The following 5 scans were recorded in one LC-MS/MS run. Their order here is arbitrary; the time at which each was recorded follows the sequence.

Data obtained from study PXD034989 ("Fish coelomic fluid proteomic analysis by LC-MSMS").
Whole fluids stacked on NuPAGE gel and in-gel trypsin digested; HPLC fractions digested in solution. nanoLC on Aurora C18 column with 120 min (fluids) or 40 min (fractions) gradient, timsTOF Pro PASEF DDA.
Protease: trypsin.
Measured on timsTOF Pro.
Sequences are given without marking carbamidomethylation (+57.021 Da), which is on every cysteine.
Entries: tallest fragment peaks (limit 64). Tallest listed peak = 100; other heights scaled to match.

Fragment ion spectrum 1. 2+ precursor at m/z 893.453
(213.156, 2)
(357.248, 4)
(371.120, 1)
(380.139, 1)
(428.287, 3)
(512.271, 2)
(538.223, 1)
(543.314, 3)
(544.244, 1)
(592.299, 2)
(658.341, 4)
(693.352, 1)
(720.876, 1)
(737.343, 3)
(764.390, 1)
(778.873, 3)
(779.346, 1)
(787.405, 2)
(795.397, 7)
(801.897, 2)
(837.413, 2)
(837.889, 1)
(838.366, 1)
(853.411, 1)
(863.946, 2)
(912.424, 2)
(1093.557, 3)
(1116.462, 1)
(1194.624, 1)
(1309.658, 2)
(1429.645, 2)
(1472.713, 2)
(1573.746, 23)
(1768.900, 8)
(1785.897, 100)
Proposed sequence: LVTYDTAQVHDDAPLK 99%
Matched peaks: b2 at 213.156; y3 at 357.248; y4 at 428.287; y5 at 543.314; b5 at 592.299; y6 at 658.341; b6 at 693.352; b7 at 764.390; y14-NH3++ at 778.873; y7 at 795.397; y10 at 1093.557; y11 at 1194.624; y12 at 1309.658; b13 at 1429.645; y13 at 1472.713; y14 at 1573.746; precursor at 1785.897
Eluted at 47.7 min

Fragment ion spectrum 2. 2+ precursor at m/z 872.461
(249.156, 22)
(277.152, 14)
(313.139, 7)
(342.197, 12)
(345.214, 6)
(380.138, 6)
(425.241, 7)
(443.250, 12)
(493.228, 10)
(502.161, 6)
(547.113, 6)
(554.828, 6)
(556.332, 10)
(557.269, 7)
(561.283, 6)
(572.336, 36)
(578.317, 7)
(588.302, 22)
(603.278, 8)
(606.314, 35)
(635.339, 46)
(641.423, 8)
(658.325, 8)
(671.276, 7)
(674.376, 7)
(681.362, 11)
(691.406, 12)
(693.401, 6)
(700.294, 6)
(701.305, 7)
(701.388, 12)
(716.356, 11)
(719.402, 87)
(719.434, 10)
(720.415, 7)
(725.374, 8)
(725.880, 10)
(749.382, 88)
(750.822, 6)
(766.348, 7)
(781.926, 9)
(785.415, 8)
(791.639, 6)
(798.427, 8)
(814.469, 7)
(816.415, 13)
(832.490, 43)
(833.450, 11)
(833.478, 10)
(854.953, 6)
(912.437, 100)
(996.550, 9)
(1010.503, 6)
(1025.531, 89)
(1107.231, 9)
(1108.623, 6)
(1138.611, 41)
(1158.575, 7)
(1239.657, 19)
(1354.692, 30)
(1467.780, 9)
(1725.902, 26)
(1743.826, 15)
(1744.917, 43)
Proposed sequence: YLLDTLLYNPEVYK 99%
Matched peaks: a2 at 249.156; b2 at 277.152; int(LLDT) at 443.250; a5 at 578.317; b5-H2O at 588.302; b5 at 606.314; y5 at 635.339; a6 at 691.406; b6-H2O at 701.388; b6 at 719.402; y12-H2O++ at 725.374; y12-NH3++ at 725.880; y6 at 749.382; y13-H2O++ at 781.926; b7-H2O at 814.469; b7 at 832.490; y7 at 912.437; y8 at 1025.531; y9 at 1138.611; y10 at 1239.657; y11 at 1354.692; y12 at 1467.780
Eluted at 86.6 min

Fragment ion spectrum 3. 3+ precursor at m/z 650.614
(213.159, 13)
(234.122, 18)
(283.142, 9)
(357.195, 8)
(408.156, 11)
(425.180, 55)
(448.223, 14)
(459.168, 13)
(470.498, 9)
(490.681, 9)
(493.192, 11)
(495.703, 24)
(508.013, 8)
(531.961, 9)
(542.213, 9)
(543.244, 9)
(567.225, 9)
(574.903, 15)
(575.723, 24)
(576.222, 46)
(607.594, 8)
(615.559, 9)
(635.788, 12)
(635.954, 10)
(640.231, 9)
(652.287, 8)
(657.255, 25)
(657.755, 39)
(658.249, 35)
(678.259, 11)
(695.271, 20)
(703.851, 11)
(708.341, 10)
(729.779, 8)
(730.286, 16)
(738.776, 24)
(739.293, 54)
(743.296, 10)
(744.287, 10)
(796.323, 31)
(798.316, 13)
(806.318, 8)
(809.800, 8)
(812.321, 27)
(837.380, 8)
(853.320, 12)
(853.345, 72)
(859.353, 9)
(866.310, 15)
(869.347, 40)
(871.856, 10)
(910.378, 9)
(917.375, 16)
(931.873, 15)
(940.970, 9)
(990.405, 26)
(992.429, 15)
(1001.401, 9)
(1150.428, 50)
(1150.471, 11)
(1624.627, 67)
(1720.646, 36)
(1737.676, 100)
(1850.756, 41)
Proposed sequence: VLNFYYCHGTCSASDR 99%
Matched peaks: b2 at 213.159; int(NFY) at 425.180; y4 at 448.223; y9++ at 495.703; y10++ at 575.723; y11++ at 657.255; y11++ isotope at 657.755; y6-NH3 at 678.259; y6 at 695.271; y12-H2O++ at 729.779; y12-NH3++ at 730.286; y12++ at 738.776; b12-NH3++ at 743.296; y7 at 796.323; y13++ at 812.321; y8 at 853.345; y14++ at 869.347; y15-NH3++ at 917.375; y9 at 990.405; y10 at 1150.428; y14-NH3 at 1720.646; y14 at 1737.676; y15 at 1850.756
Eluted at 38.4 min

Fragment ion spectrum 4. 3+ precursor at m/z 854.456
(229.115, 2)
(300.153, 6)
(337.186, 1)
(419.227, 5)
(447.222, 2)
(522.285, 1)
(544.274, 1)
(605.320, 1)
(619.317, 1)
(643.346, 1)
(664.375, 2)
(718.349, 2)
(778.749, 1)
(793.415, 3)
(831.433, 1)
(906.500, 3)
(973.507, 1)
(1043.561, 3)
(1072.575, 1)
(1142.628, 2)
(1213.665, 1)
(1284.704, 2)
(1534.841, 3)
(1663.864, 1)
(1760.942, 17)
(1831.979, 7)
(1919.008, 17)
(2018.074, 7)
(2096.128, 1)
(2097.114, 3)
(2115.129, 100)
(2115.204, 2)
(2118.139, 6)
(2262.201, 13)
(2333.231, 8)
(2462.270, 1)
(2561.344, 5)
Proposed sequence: VEAFPVSAPEHIAAVHIETFAVAR 99%
Matched peaks: b2 at 229.115; b3 at 300.153; a4 at 419.227; b4 at 447.222; y9++ at 522.285; b5 at 544.274; int(PEHIAA) at 619.317; b6 at 643.346; y6 at 664.375; y7 at 793.415; y8 at 906.500; y9 at 1043.561; y10 at 1142.628; y11 at 1213.665; y12 at 1284.704; y14 at 1534.841; y16 at 1760.942; y17 at 1831.979; y18 at 1919.008; y19 at 2018.074; y20-H2O at 2097.114; y20 at 2115.129; y21 at 2262.201; y22 at 2333.231; y23 at 2462.270; precursor at 2561.344
Eluted at 76.0 min

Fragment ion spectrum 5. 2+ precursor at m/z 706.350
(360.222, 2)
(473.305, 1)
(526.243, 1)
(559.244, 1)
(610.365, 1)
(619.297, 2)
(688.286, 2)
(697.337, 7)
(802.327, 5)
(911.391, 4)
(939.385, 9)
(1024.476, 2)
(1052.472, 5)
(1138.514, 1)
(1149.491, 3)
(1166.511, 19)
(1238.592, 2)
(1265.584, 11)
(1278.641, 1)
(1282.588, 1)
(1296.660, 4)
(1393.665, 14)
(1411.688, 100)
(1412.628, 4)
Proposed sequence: DRASEENHINVK 99%
Matched peaks: y3 at 360.222; y4 at 473.305; b5 at 559.244; y5 at 610.365; b6 at 688.286; precursor-H2O++ at 697.337; b7 at 802.327; a8 at 911.391; b8 at 939.385; a9 at 1024.476; b9 at 1052.472; a10 at 1138.514; b10-NH3 at 1149.491; b10 at 1166.511; b11 at 1265.584; y11-H2O at 1278.641; y11 at 1296.660; precursor at 1411.688
Eluted at 1.5 min